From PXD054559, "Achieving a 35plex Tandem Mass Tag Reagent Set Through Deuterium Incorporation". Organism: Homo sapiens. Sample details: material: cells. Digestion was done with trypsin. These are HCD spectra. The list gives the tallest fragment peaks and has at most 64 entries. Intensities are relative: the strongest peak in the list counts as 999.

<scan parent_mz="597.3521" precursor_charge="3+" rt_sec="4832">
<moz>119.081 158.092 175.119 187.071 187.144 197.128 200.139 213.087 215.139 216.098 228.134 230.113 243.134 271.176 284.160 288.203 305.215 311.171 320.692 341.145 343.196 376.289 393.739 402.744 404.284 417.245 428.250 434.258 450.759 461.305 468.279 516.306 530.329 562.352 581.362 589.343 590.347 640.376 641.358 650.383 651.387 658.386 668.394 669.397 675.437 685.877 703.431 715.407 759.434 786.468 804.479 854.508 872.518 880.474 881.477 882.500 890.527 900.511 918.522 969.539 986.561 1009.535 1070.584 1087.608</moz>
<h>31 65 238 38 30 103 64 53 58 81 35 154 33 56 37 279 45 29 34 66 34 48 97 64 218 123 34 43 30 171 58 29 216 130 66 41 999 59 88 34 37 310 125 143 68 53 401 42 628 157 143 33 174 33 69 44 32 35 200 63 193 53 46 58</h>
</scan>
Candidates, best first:
- (tmtpro)-VGELTNLTQIELR [99%]
Modified residues: a TMTpro tag on the N-terminus; Molecular formula: C72[13C]7H137N19[15N]2O25; Calculated monoisotopic mass: 1789.0270 Da; Precursor error: +4.2 ppm; Bond coverage: 12 of 12; Neutral mass: 1789.034 Da
Matched peaks: b3 = 590.347, y6 = 759.434, b4 = 703.431, y5 = 658.386, y2 = 288.203, y1 = 175.119, b1 = 404.284, y4 = 530.329, b6 = 918.522, y8 = 986.561, y7 = 872.518, b2 = 461.305, b5-H2O = 786.468, TQ internal = 230.113, b5 = 804.479, a3 = 562.352, y3 = 417.245, LT-H2O internal = 197.128, y5-NH3 = 641.358, TN internal = 216.098, a4 = 675.437, y1-NH3 = 158.092, NL-CO internal = 200.139, y8-NH3 = 969.539, y5-H2O = 640.376, LT internal = 215.139, y9 = 1087.608, y2-NH3 = 271.176, a1 = 376.289, y9-NH3 = 1070.584, tag ion = 305.215, GE internal = 187.071, b6-H2O = 900.511, NL internal = 228.134, y7-NH3^2 = 428.250, LTQ internal = 343.196, y5-H2O^2 = 320.692, y7-H2O = 854.508, EL internal = 243.134, a6 = 890.527, LT-CO internal = 187.144